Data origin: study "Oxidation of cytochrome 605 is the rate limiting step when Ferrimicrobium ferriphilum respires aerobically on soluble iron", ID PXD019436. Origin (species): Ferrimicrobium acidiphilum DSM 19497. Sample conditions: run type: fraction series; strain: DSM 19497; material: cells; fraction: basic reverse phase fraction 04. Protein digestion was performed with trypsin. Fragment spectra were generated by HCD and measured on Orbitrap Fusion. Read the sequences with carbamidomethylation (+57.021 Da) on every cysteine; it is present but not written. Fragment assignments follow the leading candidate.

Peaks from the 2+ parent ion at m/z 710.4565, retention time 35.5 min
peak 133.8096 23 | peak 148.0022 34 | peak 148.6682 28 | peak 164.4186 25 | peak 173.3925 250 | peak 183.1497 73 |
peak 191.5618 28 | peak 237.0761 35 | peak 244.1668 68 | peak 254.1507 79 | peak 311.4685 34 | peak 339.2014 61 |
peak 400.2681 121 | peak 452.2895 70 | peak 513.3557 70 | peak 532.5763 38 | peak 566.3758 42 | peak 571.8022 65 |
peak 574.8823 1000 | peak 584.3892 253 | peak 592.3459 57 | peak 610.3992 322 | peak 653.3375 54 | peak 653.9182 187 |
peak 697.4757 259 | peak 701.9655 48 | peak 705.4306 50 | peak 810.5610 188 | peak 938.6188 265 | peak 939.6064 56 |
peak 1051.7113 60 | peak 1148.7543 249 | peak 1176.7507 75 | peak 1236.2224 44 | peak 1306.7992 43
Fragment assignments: {"244.1668": "y2 +PK", "400.2681": "y3 +R", "513.3557": "y4 +I", "584.3892": "y5 +A", "697.4757": "y6 +I", "810.5610": "y7 +L", "938.6188": "y8 +Q", "1051.7113": "y9 +I", "1148.7543": "y10 +P", "574.8823": "y10++", "610.3992": "y11++ +A", "653.9182": "y12++ +S", "1176.7507": "b11", "254.1507": "b3-H2O", "592.3459": "b6-H2O", "705.4306": "b7-H2O", "339.2014": "internal PIQ", "452.2895": "internal PIQL"}
Proposed sequence: ISAPIQLIAIRPK
Confidence in the match: 0.99
Modified residues: none; Share of listed intensity explained: 79%; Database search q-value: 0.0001; Organism: Ferrimicrobium acidiphilum; Measured neutral mass: 1418.898 Da; Order taken from the database: P12-K13